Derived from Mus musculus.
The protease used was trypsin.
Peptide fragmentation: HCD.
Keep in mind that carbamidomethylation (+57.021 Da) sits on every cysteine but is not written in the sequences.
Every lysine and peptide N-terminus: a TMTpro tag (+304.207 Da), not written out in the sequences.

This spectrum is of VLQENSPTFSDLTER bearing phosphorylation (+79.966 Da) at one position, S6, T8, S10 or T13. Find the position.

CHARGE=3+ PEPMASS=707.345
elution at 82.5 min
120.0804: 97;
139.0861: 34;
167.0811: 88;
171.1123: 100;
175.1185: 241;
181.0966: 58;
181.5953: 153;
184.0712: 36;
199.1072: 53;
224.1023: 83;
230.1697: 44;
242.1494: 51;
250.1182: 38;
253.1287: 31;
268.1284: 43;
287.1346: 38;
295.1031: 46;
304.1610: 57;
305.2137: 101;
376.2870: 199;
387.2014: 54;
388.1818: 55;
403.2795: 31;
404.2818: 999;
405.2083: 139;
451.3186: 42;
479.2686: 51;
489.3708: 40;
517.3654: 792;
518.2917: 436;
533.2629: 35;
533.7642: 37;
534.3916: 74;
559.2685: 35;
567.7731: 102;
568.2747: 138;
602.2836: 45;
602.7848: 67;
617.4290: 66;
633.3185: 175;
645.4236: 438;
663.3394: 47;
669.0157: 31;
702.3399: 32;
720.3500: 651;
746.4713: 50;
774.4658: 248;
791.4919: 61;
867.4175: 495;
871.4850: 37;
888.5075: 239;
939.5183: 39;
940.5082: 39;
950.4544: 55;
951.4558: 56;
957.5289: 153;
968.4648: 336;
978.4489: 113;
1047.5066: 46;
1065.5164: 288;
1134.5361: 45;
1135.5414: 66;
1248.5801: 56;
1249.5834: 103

S6 bears the modification, and the peptide is VLQENS(ph)PTFSDLTER. ion(s): y9++ at 533.2629, y8 at 968.4648 and y9 at 1065.5164 | fits: S6 | does not fit: T8. Supporting ion data: y6 at 720.3500, y7 at 867.4175 and y8 at 968.4648. Fit: S6, not S10. Compatible with y4 at 518.2917, y6 at 720.3500 and y7 at 867.4175: S6. Not compatible: T13.

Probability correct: 0.99
Interpreted peaks: imm. F at 120.0804, internal PT-CO at 171.1123, y1 at 175.1185, internal PT-H2O at 181.0966, internal PT at 199.1072, internal LQ at 242.1494, y2-NH3 at 287.1346, y2 at 304.1610, intact tag at 305.2137, a1 at 376.2870, y3-H2O at 387.2014, y3-NH3 at 388.1818, b1 at 404.2818, y3 at 405.2083, a2 at 489.3708, b2 at 517.3654, y4 at 518.2917, y9++ at 533.2629, y9++ M+1 at 533.7642, y10-H3PO4++ at 567.7731, y10-H3PO4++ M+1 at 568.2747, a3 at 617.4290, y5 at 633.3185, b3 at 645.4236, y6-H2O at 702.3399, y6 at 720.3500, a4 at 746.4713, b4 at 774.4658, y7 at 867.4175, b5-NH3 at 871.4850, b5 at 888.5075, y8-H2O at 950.4544, y8-H2O M+1 at 951.4558, b6-H3PO4 at 957.5289, y8 at 968.4648, y9-H2O at 1047.5066, y9 at 1065.5164, b7-NH3 at 1135.5414, y11-H3PO4 at 1248.5801